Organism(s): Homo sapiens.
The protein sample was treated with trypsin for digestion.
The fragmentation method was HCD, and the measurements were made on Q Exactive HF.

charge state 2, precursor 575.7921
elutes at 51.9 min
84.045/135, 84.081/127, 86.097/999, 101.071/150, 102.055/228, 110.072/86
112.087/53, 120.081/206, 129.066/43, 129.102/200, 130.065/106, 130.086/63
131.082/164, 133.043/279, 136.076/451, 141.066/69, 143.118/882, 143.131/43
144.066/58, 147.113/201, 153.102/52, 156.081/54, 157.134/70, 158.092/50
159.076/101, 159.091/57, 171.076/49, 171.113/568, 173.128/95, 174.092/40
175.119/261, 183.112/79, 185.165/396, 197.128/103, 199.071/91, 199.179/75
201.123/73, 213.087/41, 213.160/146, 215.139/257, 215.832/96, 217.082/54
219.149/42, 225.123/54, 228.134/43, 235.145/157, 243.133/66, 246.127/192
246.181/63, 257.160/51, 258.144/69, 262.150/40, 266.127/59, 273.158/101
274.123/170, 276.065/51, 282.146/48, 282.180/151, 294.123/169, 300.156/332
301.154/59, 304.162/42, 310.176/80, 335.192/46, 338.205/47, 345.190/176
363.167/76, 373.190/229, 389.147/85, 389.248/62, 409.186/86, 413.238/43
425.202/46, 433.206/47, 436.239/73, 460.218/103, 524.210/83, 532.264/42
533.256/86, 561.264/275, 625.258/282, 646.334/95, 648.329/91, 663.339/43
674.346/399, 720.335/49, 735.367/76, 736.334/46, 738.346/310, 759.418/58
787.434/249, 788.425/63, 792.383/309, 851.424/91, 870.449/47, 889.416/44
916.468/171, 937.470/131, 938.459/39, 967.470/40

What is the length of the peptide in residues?
A total of 10 residues.

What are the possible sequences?
- GIEILTDM(ox)SR	very strong, 99%

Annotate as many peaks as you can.
175.12 [y1 +R], 262.15 [y2 +S], 409.19 [y3 +M(ox)], 524.21 [y4 +D], 625.26 [y5 +T], 738.35 [y6 +L], 851.42 [y7 +I], 171.11 [b2 +GI], 300.16 [b3 +E], 413.24 [b4 +I], 889.42 [b8], 158.09 [y1-NH3], 345.19 [y3-CH4SO], 561.26 [y5-CH4SO], 674.35 [y6-CH4SO], 720.34 [y6-H2O], 787.43 [y7-CH4SO], 916.47 [y8-CH4SO], 153.10 [b2-H2O], 282.15 [b3-H2O], 143.12 [a2], 84.05 [immonium E-H2O], 86.10 [immonium L/I], 102.06 [immonium E], 112.09 [immonium R-NH3]

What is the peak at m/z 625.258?
For m/z 625.258, the assignment is y5: the last 5 residues (TDMSR), charge 1+.

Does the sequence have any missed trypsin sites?
Zero missed sites.